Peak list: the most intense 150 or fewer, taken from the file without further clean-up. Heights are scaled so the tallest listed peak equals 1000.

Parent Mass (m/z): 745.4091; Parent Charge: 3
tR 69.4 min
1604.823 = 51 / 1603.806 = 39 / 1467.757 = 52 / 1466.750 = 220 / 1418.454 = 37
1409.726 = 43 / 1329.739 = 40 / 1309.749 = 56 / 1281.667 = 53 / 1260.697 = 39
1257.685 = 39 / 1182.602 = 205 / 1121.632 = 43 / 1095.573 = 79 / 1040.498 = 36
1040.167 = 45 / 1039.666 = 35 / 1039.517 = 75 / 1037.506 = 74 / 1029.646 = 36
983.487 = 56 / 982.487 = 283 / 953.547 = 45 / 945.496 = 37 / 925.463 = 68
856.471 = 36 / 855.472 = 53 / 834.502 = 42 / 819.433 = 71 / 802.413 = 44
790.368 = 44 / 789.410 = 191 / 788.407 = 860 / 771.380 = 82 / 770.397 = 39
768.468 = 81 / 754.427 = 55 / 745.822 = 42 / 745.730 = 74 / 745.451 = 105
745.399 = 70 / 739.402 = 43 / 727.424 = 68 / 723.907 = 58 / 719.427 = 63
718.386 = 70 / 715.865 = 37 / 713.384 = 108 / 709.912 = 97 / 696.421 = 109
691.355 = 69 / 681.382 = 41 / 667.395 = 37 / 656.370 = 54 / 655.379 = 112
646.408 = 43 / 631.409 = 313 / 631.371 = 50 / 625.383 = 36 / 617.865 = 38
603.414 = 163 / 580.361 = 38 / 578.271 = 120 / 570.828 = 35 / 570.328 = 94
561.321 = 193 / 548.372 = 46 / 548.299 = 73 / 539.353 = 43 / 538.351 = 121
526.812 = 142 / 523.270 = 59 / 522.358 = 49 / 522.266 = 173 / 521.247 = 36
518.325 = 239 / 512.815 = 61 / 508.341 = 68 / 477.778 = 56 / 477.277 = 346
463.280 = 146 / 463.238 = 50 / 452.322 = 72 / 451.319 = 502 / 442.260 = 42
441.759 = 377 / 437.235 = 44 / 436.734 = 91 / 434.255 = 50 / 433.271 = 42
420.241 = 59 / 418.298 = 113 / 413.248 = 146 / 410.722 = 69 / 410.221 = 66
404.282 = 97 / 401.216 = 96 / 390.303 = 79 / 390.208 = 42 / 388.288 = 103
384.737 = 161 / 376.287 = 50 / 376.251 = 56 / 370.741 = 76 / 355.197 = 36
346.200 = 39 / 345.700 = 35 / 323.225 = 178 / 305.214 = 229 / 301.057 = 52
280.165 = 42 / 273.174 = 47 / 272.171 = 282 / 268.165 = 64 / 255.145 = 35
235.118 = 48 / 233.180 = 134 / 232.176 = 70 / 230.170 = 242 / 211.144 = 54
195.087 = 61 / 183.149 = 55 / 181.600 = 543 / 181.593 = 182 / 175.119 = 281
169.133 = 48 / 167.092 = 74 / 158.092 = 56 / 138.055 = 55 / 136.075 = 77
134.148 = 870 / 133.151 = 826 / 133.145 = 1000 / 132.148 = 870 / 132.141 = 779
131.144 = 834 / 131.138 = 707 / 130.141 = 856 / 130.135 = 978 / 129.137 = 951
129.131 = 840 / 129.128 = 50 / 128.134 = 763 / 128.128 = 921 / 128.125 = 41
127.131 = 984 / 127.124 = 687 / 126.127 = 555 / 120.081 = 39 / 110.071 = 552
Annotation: Imm-H (110.071), reporter ion (126.127), reporter ion (127.124), reporter ion (127.131), reporter ion (128.125), reporter ion (128.128), reporter ion (128.134), reporter ion (129.128), reporter ion (129.131), reporter ion (129.137), reporter ion (130.135), reporter ion (130.141), reporter ion (131.138), reporter ion (131.144), reporter ion (132.141), reporter ion (132.148), reporter ion (133.145), reporter ion (133.151), reporter ion (134.148), y1-NH3+ (158.092), HG-CO internal (167.092), y1+ (175.119), PI-CO internal (183.149), HG internal (195.087), PI internal (211.144), HP internal (235.118), PIG internal (268.165), tag ion (305.214), a1+ (376.287), b4++ (384.737), y4+ (390.208), b1+ (404.282), b5++ (413.248), b6++ (441.759), b6++ isotope (442.260), y9++ (463.238), b7++ (477.277), b7++ isotope (477.778), b2+ (518.325), y5+ (521.247), b8++ (526.812), b9-H2O++ (561.321), b9++ (570.328), b9++ isotope (570.828), y6+ (578.271), a3+ (603.414), b10-H2O++ (617.865), b3+ (631.409), b11++ (655.379), y7+ (691.355), b12++ (723.907), prec-H2O+++ (739.402), b4+ (768.468), y8-H2O+ (770.397), y8-NH3+ (771.380), y8+ (788.407), y8+ isotope (789.410), y17++ (802.413), y9+ (925.463), b7+ (953.547), y10+ (982.487), y10+ isotope (983.487), y11+ (1095.573), b9-H2O+ (1121.632), y12+ (1182.602), y13+ (1281.667), b11+ (1309.749), y15+ (1409.726), y16+ (1466.750), y16+ isotope (1467.757), y17+ (1603.806)
Call: [TMTpro]-VNIHGGAVSLGHPIGMSGAR
Estimated confidence: very high, 99%
PTMs: a TMTpro tag on the N-terminus; Formula: C90[13C]7H161N29[15N]2O27S; Mass error: -0.9 ppm; Matched intensity: 76%; Bond coverage: 17 of 19; Protein: Acetyl-CoA acetyltransferase, mitochondrial (Acat1, Q8QZT1); Protein positions: 371-390; Measured neutral mass: 2233.205 Da

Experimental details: In terms of species, the sample is from Mus musculus. Mouse liver proteins digested with trypsin, peptides labelled with TMTpro 16-plex, pooled 1:1 across channels, C18 SPE; Orbitrap Eclipse LC-MS with hrMS2, SPS-MS3 or RTS-MS3 acquisition, with or without FAIMS. The sample: material: liver; mixed channels: liver from 8 mouse strains (129S1/SvImJ, A/J, C57BL/6J, CAST/EiJ, NOD/ShiLtJ, NZO/HlLtJ, PWK/PhJ, WSB/EiJ). The peptides come from proteins digested with trypsin. MS2 spectra: HCD, acquired on Orbitrap Eclipse.